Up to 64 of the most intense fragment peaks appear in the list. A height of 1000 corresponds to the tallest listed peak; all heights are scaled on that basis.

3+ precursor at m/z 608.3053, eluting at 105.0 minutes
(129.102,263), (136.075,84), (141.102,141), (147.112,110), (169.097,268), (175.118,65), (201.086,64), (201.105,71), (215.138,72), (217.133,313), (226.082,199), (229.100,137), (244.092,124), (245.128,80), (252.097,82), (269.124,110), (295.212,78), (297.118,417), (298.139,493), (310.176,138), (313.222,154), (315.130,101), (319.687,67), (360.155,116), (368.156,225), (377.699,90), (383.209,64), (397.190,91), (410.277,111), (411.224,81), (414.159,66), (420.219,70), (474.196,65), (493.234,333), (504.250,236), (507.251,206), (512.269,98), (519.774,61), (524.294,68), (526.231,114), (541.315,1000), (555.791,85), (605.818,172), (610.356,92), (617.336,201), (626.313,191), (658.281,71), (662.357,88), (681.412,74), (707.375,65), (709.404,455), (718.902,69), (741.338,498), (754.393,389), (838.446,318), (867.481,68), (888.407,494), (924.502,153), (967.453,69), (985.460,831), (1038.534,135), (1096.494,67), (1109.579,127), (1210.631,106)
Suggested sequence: KLAPMPAEPFDNTTYK
Estimated confidence: high
Mods: none
Elemental formula: C83H127N19O25S
Calculated mass: 1821.8971 Da
Precursor error: -1.7 ppm
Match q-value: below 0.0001
Protein match: NADH dehydrogenase [ubiquinone] flavoprotein 3, mitochondrial (NDUFV3, H9FUU4)
Position in protein: 57-72
Organism: Macaca mulatta
Ions assigned:
- 541.315: b5
- 985.460: y8
- 741.338: y6
- 888.407: y7
- 298.139: int. PAE
- 709.404: b7
- 493.234: y8++
- 838.446: b8
- 217.133: int. PF-CO
- 169.097: int. AP
- 129.102: y1-H2O
- 626.313: y5
- 313.222: b3
- 141.102: int. AP-CO
- 310.176: y2
- 229.100: int. PM
- 360.155: int. PFD
- 526.231: int. PMPAE
- 410.277: b4
- 147.112: y1
- 512.269: y4
- 397.190: int. APMP
- 136.075: Y immonium
- 411.224: y3
- 245.128: int. PF
- 295.212: b3-H2O
- 681.412: a7
- 201.105: int. PM-CO
- 967.453: y8-H2O
- 524.294: b5-NH3
- 319.687: b6++
- 1096.494: y9-H2O
- 474.196: int. PFDN
- 201.086: int. AE

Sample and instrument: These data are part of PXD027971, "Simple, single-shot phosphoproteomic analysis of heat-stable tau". The study covers Macaca mulatta and Rattus norvegicus. The sample: material: dorsolateral prefrontal cortex; time: 28.6 years of age; age group: aged; extract: heat-stable fraction, total lysate (unenriched). Enzyme used for proteolysis: trypsin. Which instrument? Q Exactive.